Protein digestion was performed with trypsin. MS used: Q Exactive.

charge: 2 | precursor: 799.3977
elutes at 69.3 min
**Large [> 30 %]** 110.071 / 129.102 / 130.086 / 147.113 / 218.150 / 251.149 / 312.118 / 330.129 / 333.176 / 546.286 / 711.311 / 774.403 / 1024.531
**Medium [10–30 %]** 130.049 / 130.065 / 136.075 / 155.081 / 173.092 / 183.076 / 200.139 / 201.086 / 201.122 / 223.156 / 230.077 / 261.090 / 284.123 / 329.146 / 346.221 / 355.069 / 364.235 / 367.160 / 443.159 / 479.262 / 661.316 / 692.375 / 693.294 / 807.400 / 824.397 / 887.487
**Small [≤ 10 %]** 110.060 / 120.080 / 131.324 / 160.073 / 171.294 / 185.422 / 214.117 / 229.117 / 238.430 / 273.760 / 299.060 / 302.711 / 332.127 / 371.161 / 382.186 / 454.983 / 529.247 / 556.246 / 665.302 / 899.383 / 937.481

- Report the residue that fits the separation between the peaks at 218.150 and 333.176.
  The two peaks differ by 115.026; this matches aspartate (D), residue mass 115.027.

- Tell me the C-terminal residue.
  That is lysine (K).

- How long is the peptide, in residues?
  Its length is 14 residues.

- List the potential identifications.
  EAEMLHLIDNVDAK [0.99]

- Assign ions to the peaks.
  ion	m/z
y1	147.113
y2	218.150
y3	333.176
y5	546.286
y6	661.316
y7	774.403
y8	887.487
y9	1024.531
b2	201.086
b3	330.129
b6	711.311
b7	824.397
b8	937.481
y1-H2O	129.102
y1-NH3	130.086
y2-H2O	200.139
y2-NH3	201.122
b2-H2O	183.076
b3-H2O	312.118
b4-H2O	443.159
b5-H2O	556.246
b6-H2O	693.294
a2	173.092
internal NV	214.117
internal LH-CO	223.156
internal ID	229.117
internal DN	230.077
internal LH	251.149
internal EM	261.090
internal DNV	329.146
internal AEM	332.127
internal LHL	364.235
internal HLID	479.262
imm. H	110.071

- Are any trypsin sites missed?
  The peptide contains none.

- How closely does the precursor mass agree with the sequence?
  The m/z should be 799.3982 in theory, so the error is -0.6 ppm.

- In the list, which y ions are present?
  y1, y2, y3, y5, y6, y7, y8 and y9.